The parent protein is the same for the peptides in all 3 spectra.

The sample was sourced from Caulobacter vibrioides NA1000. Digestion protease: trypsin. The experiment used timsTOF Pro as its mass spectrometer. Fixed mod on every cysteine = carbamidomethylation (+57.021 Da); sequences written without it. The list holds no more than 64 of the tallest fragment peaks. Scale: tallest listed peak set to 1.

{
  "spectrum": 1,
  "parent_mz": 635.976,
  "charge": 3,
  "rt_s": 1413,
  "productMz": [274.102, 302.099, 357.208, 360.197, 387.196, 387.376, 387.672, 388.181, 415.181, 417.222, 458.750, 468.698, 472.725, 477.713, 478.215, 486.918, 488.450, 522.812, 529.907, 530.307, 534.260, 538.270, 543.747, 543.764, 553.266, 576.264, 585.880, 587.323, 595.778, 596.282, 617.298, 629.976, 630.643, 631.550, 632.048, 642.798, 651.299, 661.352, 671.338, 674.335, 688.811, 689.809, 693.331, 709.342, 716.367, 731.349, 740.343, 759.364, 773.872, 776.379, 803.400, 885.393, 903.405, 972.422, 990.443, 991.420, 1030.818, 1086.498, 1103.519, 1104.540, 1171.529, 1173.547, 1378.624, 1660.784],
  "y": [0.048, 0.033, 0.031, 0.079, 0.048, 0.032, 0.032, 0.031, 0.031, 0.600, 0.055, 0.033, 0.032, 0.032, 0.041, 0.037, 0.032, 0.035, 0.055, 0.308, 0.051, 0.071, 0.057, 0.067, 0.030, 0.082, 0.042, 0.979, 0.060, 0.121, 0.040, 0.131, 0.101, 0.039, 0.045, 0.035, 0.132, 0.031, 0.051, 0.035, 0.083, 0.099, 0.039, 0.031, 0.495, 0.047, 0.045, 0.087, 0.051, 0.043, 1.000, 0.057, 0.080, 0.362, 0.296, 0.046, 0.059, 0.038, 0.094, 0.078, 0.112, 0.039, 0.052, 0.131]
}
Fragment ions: 274.10 is a3, 302.10 is b3, 360.20 is y3, 415.18 is b4, 417.22 is y4, 458.75 is y9(2+), 530.31 is y5, 543.75 is b11-NH3(2+), 587.32 is y6, 595.78 is b12(2+), 629.98 is precursor-H2O(3+), 651.30 is b13-H2O(2+), 688.81 is b14(2+), 716.37 is y7, 759.36 is b7, 773.87 is b16(2+), 803.40 is y8, 885.39 is b9-H2O, 903.41 is b9, 972.42 is b10-H2O, 990.44 is b10, 1086.50 is b11-NH3, 1103.52 is b11, 1173.55 is b12-NH3
Leading candidate: DGELKSEGSSISEGIGQGR (confidence 0.99)

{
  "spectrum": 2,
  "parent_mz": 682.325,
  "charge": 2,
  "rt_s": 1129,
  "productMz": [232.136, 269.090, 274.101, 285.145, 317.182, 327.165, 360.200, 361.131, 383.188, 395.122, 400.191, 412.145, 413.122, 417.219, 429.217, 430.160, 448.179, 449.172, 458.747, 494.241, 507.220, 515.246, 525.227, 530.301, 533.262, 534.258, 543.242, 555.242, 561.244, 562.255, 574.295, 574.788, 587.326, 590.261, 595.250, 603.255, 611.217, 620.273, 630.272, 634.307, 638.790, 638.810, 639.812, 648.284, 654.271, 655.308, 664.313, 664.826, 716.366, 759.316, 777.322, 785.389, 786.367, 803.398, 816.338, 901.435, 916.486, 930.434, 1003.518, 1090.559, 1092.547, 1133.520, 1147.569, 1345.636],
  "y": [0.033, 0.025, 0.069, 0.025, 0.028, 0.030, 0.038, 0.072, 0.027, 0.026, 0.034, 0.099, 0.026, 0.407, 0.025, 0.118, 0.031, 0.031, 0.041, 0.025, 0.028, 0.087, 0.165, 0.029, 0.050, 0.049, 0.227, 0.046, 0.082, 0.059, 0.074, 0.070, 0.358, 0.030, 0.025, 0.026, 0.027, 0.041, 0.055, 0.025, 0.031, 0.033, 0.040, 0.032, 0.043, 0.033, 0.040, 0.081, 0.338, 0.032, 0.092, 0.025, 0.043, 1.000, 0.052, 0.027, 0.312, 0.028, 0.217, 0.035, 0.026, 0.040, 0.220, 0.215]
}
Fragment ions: 232.14 is y2, 274.10 is b3, 360.20 is y3, 361.13 is b4, 400.19 is y4-NH3, 417.22 is y4, 430.16 is b5-H2O, 458.75 is y9(2+), 530.30 is y5, 543.24 is b6-H2O, 561.24 is b6, 574.30 is y12(2+), 587.33 is y6, 630.27 is b7-H2O, 638.81 is y13(2+), 648.28 is b7, 716.37 is y7, 759.32 is b8-H2O, 777.32 is b8, 785.39 is y8-H2O, 786.37 is y8-NH3, 803.40 is y8, 816.34 is b9-H2O, 916.49 is y9, 1003.52 is y10, 1090.56 is y11, 1147.57 is y12
Leading candidate: SEGSSISEGIGQGR (confidence 0.99)

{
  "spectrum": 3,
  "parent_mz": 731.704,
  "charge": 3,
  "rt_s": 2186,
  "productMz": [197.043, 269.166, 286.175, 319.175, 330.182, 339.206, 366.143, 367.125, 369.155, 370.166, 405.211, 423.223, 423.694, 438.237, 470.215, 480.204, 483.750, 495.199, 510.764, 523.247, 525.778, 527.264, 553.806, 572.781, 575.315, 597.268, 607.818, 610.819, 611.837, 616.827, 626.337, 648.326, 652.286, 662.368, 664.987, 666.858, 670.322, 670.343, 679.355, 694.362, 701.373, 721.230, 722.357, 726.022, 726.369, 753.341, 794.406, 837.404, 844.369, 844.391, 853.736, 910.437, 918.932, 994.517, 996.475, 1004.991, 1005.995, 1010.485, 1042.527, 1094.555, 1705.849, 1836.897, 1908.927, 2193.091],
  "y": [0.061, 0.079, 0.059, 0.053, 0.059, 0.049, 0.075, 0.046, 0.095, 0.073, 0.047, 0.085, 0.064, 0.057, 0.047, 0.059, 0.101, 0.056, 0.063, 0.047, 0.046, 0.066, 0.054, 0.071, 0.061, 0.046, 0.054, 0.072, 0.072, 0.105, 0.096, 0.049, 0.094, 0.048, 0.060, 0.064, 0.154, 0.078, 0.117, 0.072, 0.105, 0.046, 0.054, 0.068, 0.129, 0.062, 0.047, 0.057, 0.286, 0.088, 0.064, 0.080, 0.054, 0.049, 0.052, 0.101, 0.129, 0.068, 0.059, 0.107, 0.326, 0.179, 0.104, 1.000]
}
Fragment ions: 286.18 is b3, 319.18 is y3, 339.21 is b4-H2O, 366.14 is y6(2+), 525.78 is b11(2+), 527.26 is b6-H2O, 575.32 is b12(2+), 616.83 is b13-H2O(2+), 670.34 is y12-H2O(2+), 679.36 is y12(2+), 726.02 is precursor-NH3(3+), 844.37 is y7, 910.44 is y17-NH3(2+), 918.93 is y17(2+), 996.48 is y19-NH3(2+), 1004.99 is y19(2+), 1705.85 is y16, 1836.90 is y17, 2193.09 is precursor
Leading candidate: LATAMGPGHTIVTVLCDHGSR (confidence 0.99)

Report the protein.
Cysteine synthase (CCNA_01493, A0A0H3C9I7).

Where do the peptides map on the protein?
DGELKSEGSSISEGIGQGR (222-240), SEGSSISEGIGQGR (227-240), LATAMGPGHTIVTVLCDHGSR (290-310).

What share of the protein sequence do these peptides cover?
The protein has 332 residues and they cover 40 of them (12%).